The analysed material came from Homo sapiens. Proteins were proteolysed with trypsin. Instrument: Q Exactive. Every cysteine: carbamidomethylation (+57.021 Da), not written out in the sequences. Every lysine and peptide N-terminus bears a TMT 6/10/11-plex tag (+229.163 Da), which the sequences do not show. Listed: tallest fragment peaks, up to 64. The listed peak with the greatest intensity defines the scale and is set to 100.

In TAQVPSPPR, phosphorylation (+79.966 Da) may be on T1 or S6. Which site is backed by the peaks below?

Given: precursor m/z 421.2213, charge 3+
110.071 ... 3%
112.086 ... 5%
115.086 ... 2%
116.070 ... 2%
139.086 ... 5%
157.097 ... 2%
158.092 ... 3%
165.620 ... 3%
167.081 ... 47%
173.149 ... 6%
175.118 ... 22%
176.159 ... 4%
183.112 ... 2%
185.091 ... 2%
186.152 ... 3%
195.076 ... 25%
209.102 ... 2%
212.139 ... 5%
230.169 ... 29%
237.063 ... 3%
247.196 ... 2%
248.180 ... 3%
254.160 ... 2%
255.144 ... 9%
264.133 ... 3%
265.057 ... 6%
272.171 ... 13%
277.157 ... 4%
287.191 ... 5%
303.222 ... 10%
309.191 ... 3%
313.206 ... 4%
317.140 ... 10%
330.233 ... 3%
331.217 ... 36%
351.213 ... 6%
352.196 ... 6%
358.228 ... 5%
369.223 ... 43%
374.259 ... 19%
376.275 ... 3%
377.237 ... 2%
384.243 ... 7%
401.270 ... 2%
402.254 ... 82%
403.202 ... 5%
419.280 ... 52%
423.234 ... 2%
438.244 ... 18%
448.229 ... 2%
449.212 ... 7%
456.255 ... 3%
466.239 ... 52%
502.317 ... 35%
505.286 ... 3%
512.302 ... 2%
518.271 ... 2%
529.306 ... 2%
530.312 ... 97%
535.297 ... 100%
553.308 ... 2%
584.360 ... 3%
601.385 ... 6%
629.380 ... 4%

Placement on S6 fits b1 at 331.217, b2 at 402.254 and b3 at 530.312; placement on T1 does not. The modification is on S6: TAQVPS[Phospho]PPR.

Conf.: 99%
Ion assignments:
- 112.086: imm R-17
- 158.092: y1-17
- 175.118: y1
- 230.169: cleaved tag
- 237.063: internal PS[Phospho]-28
- 254.160: y2-18
- 255.144: y2-17
- 265.057: internal PS[Phospho]
- 272.171: y2
- 303.222: a1
- 317.140: y5(2+)
- 331.217: b1
- 351.213: y3-18
- 352.196: y3-17
- 369.223: y3
- 374.259: a2
- 384.243: b2-18
- 402.254: b2
- 438.244: y4-98
- 502.317: a3
- 512.302: b3-18
- 530.312: b3
- 535.297: y5-98
- 601.385: a4
- 629.380: b4